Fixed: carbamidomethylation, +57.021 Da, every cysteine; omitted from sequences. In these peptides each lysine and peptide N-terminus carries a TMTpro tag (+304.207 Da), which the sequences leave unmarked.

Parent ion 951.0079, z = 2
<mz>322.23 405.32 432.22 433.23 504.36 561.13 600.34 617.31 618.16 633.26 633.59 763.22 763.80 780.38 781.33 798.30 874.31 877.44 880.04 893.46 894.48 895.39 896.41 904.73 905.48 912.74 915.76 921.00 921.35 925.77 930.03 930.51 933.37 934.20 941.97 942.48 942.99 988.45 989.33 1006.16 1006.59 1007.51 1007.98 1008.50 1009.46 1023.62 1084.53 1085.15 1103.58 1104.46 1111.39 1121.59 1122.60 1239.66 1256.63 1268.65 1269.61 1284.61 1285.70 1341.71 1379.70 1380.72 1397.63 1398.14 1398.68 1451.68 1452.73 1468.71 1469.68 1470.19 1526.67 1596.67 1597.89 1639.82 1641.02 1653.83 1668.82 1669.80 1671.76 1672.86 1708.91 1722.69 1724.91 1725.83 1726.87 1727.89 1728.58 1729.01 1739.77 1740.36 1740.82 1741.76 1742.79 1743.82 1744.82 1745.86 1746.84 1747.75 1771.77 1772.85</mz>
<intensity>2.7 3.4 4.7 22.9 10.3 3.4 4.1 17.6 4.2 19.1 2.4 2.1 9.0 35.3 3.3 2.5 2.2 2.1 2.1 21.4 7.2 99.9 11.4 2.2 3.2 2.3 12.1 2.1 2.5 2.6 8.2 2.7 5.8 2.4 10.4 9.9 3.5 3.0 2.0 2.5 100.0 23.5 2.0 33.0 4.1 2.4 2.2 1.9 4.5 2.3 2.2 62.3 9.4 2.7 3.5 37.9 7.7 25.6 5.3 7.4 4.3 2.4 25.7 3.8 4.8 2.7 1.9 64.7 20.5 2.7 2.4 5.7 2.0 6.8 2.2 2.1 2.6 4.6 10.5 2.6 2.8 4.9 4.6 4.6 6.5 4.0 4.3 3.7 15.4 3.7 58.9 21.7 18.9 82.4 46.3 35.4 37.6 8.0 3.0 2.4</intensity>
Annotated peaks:
432.22 → y4
617.31 → y6 +GQ
893.46 → y8 +LY
1006.59 → y9 +I
1121.59 → y10 +D
1268.65 → y11 +F
1397.63 → y12 +E
1468.71 → y13 +A
433.23 → b1 +Q
504.36 → b2 +A
633.26 → b3 +E
895.39 → b5 +FD
1008.50 → b6 +I
1284.61 → b8 +LY
1341.71 → b9 +G
1526.67 → b11 +QG
1639.82 → b12 +I
1726.87 → b13 +S
600.34 → y6-NH3
988.45 → y9-H2O
1379.70 → y12-H2O
877.44 → b5-H2O
1708.91 → b13-H2O
405.32 → a1
1256.63 → a8
780.38 → y7 or b4
941.97 → parent-H2O²⁺
618.16 → y6 iso1
894.48 → y8 iso1
896.41 → b5 iso1
989.33 → y9-H2O iso1
1007.51 → y9 iso1
1009.46 → b6 iso1
1122.60 → y10 iso1
1269.61 → y11 iso1
1285.70 → b8 iso1
1727.89 → b13 iso1
Candidate: QAEFDILYGQGISR, probability 99%
Elemental formula: C79[13C]7H134N20[15N]2O26 | Calculated mass: 1900.0015 Da | Error: -0.1 ppm | Share of listed intensity explained: 57% | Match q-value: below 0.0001 | Neutral mass: 1900.001 Da

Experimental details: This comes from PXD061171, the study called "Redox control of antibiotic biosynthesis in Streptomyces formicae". The analysed material came from Streptomyces formicae. Experimental condition: material: whole-cell biomass; medium: SFM agar; time: 5 days growth. Protease for the digest: trypsin. How were the spectra acquired? On Orbitrap Eclipse, using CID. Expect fragment mass errors of up to 0.5 m/z.